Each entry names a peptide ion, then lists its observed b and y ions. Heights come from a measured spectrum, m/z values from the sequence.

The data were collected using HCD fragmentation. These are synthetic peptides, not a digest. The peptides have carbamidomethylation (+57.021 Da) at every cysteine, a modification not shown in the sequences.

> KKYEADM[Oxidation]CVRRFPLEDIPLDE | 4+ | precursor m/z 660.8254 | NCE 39
* 129.10 : 95% b2(2+)
* 148.06 : 100% y1
* 257.20 : 15% b2
* 263.09 : 71% y2
* 376.17 : 2% y3
* 420.26 : 4% b3
* 473.22 : 6% y4
* 549.30 : 3% b4
* 674.32 : 3% y16(3+)
* 685.66 : 49% b16(3+)
* 723.36 : 8% b17(3+)
* 735.37 : 9% b6
* 943.46 : 3% y8
* 953.46 : 2% y15(2+)
* 1027.99 : 20% b16(2+)
* 1084.54 : 4% b17(2+)

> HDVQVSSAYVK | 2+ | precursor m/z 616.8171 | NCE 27
* 147.11 : 48% y1
* 246.18 : 30% y2
* 253.09 : 100% b2
* 352.16 : 37% b3
* 409.24 : 13% y3
* 412.70 : 14% b8(2+)
* 480.22 : 22% b4
* 579.29 : 17% b5
* 654.35 : 24% y6
* 753.41 : 27% y7
* 824.39 : 53% b8
* 881.47 : 42% y8
* 980.54 : 89% y9
* 987.45 : 52% b9
* 1086.52 : 34% b10
* 1095.57 : 89% y10

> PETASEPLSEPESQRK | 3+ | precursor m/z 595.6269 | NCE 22
* 147.11 : 8% y1
* 227.10 : 35% b2
* 328.15 : 6% b3
* 372.70 : 21% y6(2+)
* 437.22 : 7% y7(2+)
* 480.74 : 10% y8(2+)
* 615.26 : 11% b6
* 693.85 : 26% y12(2+)
* 729.37 : 13% y13(2+)
* 744.40 : 26% y6
* 779.89 : 100% y14(2+)
* 844.41 : 20% y15(2+)
* 960.47 : 10% y8

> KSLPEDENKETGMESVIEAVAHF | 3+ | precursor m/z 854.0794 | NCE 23
* 166.09 : 9% y1
* 216.13 : 10% b2
* 303.15 : 48% y2
* 329.22 : 49% b3
* 374.18 : 28% y3
* 473.25 : 8% y4
* 544.29 : 16% y5
* 555.31 : 8% b5
* 585.79 : 23% b10(2+)
* 636.31 : 24% b11(2+)
* 664.82 : 11% b12(2+)
* 670.34 : 16% b6
* 673.33 : 25% y6
* 730.34 : 18% b13(2+)
* 786.41 : 55% y7
* 794.86 : 41% b14(2+)
* 799.38 : 100% b7
* 838.38 : 20% b15(2+)
* 885.48 : 19% y8
* 887.91 : 43% b16(2+)
* 913.43 : 9% b8
* 944.45 : 22% b17(2+)
* 945.95 : 13% y17(2+)
* 972.51 : 33% y9
* 1008.98 : 20% b18(2+)
* 1041.52 : 7% b9
* 1044.49 : 18% b19(2+)
* 1094.03 : 17% b20(2+)
* 1101.56 : 18% y10
* 1116.51 : 69% y20(2+)
* 1129.55 : 34% b21(2+)
* 1170.56 : 4% b10
* 1173.05 : 10% y21(2+)
* 1216.57 : 21% y22(2+)
* 1232.60 : 6% y11
* 1289.62 : 9% y12
* 1390.67 : 6% y13

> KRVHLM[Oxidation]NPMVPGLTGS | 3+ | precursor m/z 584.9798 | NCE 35
* 106.05 : 24% y1
* 163.07 : 26% y2
* 264.12 : 17% y3
* 285.20 : 1% b2
* 317.71 : 2% b5(2+)
* 377.20 : 1% y4
* 391.23 : 4% b6(2+)
* 448.25 : 25% b7(2+)
* 496.78 : 33% b8(2+)
* 521.33 : 6% b4
* 531.28 : 20% y6
* 562.30 : 71% b9(2+)
* 611.83 : 100% b10(2+)
* 630.35 : 6% y7
* 634.41 : 4% b5
* 660.36 : 3% b11(2+)
* 688.87 : 32% b12(2+)
* 745.41 : 10% b13(2+)
* 781.45 : 3% b6
* 795.93 : 2% b14(2+)
* 858.44 : 4% y9
* 895.49 : 8% b7
* 1123.59 : 4% b9
* 1222.65 : 12% b10

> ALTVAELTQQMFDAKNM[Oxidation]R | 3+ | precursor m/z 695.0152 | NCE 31
* 175.12 : 11% y1
* 185.13 : 44% b2
* 286.18 : 32% b3
* 318.17 : 2% y5(2+)
* 322.15 : 4% y2
* 385.24 : 5% b4
* 436.20 : 13% y3
* 449.22 : 4% y7(2+)
* 456.28 : 1% b5
* 514.74 : 3% y8(2+)
* 564.29 : 9% y4
* 578.77 : 7% y9(2+)
* 585.32 : 2% b6
* 635.33 : 21% y5
* 642.79 : 9% y10(2+)
* 693.32 : 39% y11(2+)
* 749.86 : 26% y12(2+)
* 750.36 : 41% y6
* 814.38 : 37% y13(2+)
* 849.90 : 100% y14(2+)
* 897.42 : 21% y7
* 899.43 : 31% y15(2+)
* 949.96 : 32% y16(2+)
* 1028.47 : 22% y8
* 1156.52 : 16% y9
* 1284.58 : 8% y10
* 1385.63 : 8% y11
* 1498.71 : 2% y12

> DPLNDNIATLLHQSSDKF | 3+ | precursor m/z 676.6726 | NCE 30
* 166.09 : 31% y1
* 213.09 : 100% b2
* 294.18 : 34% y2
* 326.17 : 58% b3
* 409.21 : 8% y3
* 424.70 : 25% y7(2+)
* 440.21 : 27% b4
* 481.24 : 10% y8(2+)
* 496.24 : 8% y4
* 537.78 : 8% y9(2+)
* 583.27 : 21% y5
* 588.31 : 19% y10(2+)
* 623.82 : 48% y11(2+)
* 669.28 : 19% b6
* 680.37 : 19% y12(2+)
* 711.33 : 24% y6
* 723.37 : 2% b13(2+)
* 737.39 : 24% y13(2+)
* 782.37 : 18% b7
* 794.90 : 38% y14(2+)
* 810.40 : 7% b15(2+)
* 848.39 : 51% y7
* 851.92 : 92% y15(2+)
* 853.41 : 14% b8
* 867.92 : 5% b16(2+)
* 908.47 : 31% y16(2+)
* 954.45 : 9% b9
* 961.47 : 20% y8
* 1067.54 : 4% b10
* 1074.56 : 14% y9
* 1175.61 : 22% y10
* 1180.62 : 3% b11
* 1246.64 : 30% y11
* 1359.73 : 3% y12

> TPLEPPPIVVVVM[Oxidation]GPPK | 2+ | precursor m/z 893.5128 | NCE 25
* 147.11 : 1% y1
* 199.11 : 2% b2
* 312.19 : 6% b3
* 341.22 : 1% y3
* 398.24 : 1% y4
* 441.23 : 40% b4
* 538.29 : 3% b5
* 545.28 : 1% y5
* 576.35 : 2% y11(2+)
* 624.87 : 6% y12(2+)
* 635.34 : 1% b6
* 644.34 : 1% y6
* 673.40 : 100% y13(2+)
* 737.92 : 2% y14(2+)
* 743.41 : 1% y7
* 794.46 : 1% y15(2+)
* 842.48 : 1% y8
* 842.99 : 2% y16(2+)
* 845.48 : 1% b8
* 941.55 : 1% y9
* 944.55 : 1% b9
* 1043.61 : 1% b10
* 1054.63 : 1% y10
* 1142.68 : 1% b11
* 1151.69 : 2% y11
* 1241.75 : 1% b12
* 1248.74 : 6% y12
* 1345.79 : 33% y13
* 1388.79 : 1% b13
* 1445.81 : 1% b14
* 1474.83 : 2% y14
* 1587.92 : 1% y15

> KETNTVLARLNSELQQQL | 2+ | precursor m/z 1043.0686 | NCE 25
* 132.10 : 1% y1
* 258.14 : 3% b2
* 260.16 : 10% y2
* 359.19 : 3% b3
* 388.22 : 22% y3
* 473.24 : 3% b4
* 516.28 : 11% y4
* 574.28 : 4% b5
* 629.36 : 12% y5
* 673.35 : 13% b6
* 728.89 : 2% b13(2+)
* 758.40 : 4% y6
* 785.43 : 5% b14(2+)
* 786.44 : 9% b7
* 845.44 : 6% y7
* 849.46 : 27% b15(2+)
* 857.47 : 8% b8
* 913.49 : 73% b16(2+)
* 914.50 : 3% y16(2+)
* 959.48 : 5% y8
* 977.52 : 100% b17(2+)
* 979.02 : 4% y17(2+)
* 1013.57 : 8% b9
* 1072.56 : 4% y9
* 1126.66 : 6% b10
* 1228.66 : 7% y10
* 1240.70 : 9% b11
* 1299.70 : 8% y11
* 1327.73 : 2% b12
* 1412.79 : 8% y12
* 1456.78 : 5% b13
* 1511.85 : 2% y13
* 1569.86 : 5% b14

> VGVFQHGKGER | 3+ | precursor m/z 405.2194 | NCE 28
* 157.10 : 7% b2
* 175.12 : 5% y1
* 342.18 : 8% y6(2+)
* 361.18 : 5% y3
* 406.21 : 7% y7(2+)
* 479.75 : 36% y8(2+)
* 529.28 : 20% y9(2+)
* 546.30 : 10% y5
* 557.79 : 100% y10(2+)
* 683.36 : 14% y6
* 811.42 : 5% y7

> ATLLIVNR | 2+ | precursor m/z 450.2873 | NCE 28
* 173.09 : 15% b2
* 175.12 : 7% y1
* 251.16 : 1% y4(2+)
* 286.18 : 10% b3
* 289.16 : 6% y2
* 307.70 : 3% y5(2+)
* 364.24 : 3% y6(2+)
* 388.23 : 41% y3
* 399.26 : 10% b4
* 414.77 : 1% y7(2+)
* 501.31 : 100% y4
* 512.34 : 1% b5
* 614.40 : 83% y5
* 727.48 : 43% y6
* 828.53 : 1% y7